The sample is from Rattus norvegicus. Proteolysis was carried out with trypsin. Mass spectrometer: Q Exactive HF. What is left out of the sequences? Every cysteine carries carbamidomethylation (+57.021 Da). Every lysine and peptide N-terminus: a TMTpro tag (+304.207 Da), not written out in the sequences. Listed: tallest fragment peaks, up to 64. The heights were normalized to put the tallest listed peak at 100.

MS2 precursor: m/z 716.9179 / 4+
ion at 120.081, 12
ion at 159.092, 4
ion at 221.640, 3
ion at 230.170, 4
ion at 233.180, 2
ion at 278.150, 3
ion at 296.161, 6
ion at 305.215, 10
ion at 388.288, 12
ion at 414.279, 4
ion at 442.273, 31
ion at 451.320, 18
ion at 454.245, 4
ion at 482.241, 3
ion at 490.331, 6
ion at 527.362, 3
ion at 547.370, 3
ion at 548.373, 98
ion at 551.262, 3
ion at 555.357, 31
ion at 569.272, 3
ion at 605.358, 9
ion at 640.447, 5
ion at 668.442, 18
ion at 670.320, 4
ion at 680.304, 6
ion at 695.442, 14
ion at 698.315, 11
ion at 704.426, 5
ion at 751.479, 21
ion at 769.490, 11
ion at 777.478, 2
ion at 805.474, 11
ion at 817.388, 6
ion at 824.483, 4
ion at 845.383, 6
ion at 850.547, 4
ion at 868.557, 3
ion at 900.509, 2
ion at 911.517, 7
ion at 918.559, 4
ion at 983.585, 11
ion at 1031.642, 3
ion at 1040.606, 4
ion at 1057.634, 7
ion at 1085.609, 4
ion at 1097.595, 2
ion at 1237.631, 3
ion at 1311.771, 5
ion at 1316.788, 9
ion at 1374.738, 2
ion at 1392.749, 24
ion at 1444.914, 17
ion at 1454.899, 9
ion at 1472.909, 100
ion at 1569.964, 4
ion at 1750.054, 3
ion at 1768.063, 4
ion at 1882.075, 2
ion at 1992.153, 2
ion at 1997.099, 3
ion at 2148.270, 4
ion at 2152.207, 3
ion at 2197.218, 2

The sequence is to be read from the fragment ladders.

Converting the precursor at m/z 716.9179 (4+) to neutral mass gives 2863.642 Da.

Starting from water plus a proton (19.018), the y series reads from the C-terminus:
y1 451.320: +432.302 = K(+304.21)
y2 548.373: +97.053 = P
y3 695.442: +147.069 = F
y4 824.483: +129.041 = E
y5 911.517: +87.034 = S
y6 1097.595: +186.078 = W
y? 1392.749: +295.154 = an unresolved gap
y? 1882.075: +489.326 = a mass that would fit G + K(+304.21)
y? 1997.099: +115.024 = D
y? 2197.218: +200.119 = a mass that would fit L/I + S, or T + V
Step from the final y ion to the whole peptide (MH+): 667.43 = an unresolved gap

The b series goes from the N-terminus, and its starting value is a proton (1.007):
b1 442.273: +441.266 = H with the terminal +304.21
b2 555.357: +113.084 = L/I
b3 668.442: +113.085 = L/I
b4 769.490: +101.048 = T
b5 868.557: +99.067 = V
b6 983.585: +115.028 = D
b7 1040.606: +57.021 = G
b8 1472.909: +432.303 = K(+304.21)
b9 1569.964: +97.055 = P
b11 1768.063: +198.099 = a mass that would fit P + T

Putting the steps together: HLLTVDGKP[gap 198.099]WSEFPK. This is not a full sequence. L = Leu or Ile.

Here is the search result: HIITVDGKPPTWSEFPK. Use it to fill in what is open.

PT weighs 198.100, for the gap of 198.099.
Peptide mass: 2863.642 Da (calculated).

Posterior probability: 0.99
Ion assignments: 120.081 imm F, 159.092 imm W, 221.640 b1(2+), 278.150 int. PPT-H2O, 296.161 int. PPT, 305.215 tag ion, 414.279 a1, 442.273 b1, 451.320 y1, 482.241 int. PPTW, 490.331 int. GK, 527.362 a2, 548.373 y2, 555.357 b2, 569.272 int. PPTWS, 605.358 int. DGK, 640.447 a3, 668.442 b3, 695.442 y3, 698.315 int. PPTWSE, 704.426 int. VDGK, 751.479 b4-H2O, 769.490 b4, 824.483 y4, 850.547 b5-H2O, 868.557 b5, 911.517 y5, 983.585 b6, 1040.606 b7, 1085.609 b14(2+), 1097.595 y6, 1374.738 y9-H2O, 1392.749 y9, 1444.914 a8, 1454.899 b8-H2O, 1472.909 b8, 1569.964 b9, 1750.054 b11-H2O, 1768.063 b11, 1882.075 y11, 1997.099 y12, 2152.207 b14-H2O, 2197.218 y14